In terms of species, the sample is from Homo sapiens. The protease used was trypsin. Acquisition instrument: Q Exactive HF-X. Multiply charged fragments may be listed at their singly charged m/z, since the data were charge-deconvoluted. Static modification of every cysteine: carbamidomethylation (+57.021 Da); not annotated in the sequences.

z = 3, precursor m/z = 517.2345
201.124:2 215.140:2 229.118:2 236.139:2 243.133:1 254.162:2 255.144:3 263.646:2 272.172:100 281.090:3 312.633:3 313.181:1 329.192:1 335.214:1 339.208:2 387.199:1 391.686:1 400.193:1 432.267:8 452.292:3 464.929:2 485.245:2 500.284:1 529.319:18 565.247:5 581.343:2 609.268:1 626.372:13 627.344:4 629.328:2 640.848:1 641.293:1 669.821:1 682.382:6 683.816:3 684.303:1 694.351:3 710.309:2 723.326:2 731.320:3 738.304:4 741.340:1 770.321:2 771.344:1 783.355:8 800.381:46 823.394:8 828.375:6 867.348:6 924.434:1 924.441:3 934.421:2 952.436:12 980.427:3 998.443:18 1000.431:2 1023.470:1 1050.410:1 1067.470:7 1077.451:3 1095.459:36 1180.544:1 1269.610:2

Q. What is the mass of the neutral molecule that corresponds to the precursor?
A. The value is 1548.682 Da, the product of (m/z − 1.00728) and 3.

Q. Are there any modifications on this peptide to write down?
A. Yes, list phosphorylation on S2.

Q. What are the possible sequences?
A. LS(ph)PREEEELDPR
Confidence in the match: 99%

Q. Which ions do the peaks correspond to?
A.
| m/z | ion |
|---|---|
| 201.124 | int. LD-CO |
| 215.140 | int. EL-CO |
| 229.118 | int. LD |
| 243.133 | int. EL |
| 254.162 | y2-H2O |
| 255.144 | y2-NH3 |
| 272.172 | y2 |
| 281.090 | b2 |
| 387.199 | y3 |
| 500.284 | y4 |
| 629.328 | y5 |
| 641.293 | int. PREEE |
| 669.821 | y11-H3PO4++ |
| 694.351 | b6-H3PO4 |
| 741.340 | y6-NH3 |
| 823.394 | b7-H3PO4 |
| 952.436 | b8-H3PO4 |
| 998.443 | y8-H2O |
| 1050.410 | b8 |
| 1180.544 | b10-H3PO4 |
| 1269.610 | y10 |

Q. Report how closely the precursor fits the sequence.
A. Theoretical m/z 517.2346; mass error -0.3 ppm.

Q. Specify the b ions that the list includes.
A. b2 and b8.

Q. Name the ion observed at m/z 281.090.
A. m/z 281.090: b2, the first 2 residues (LS), charge 1+.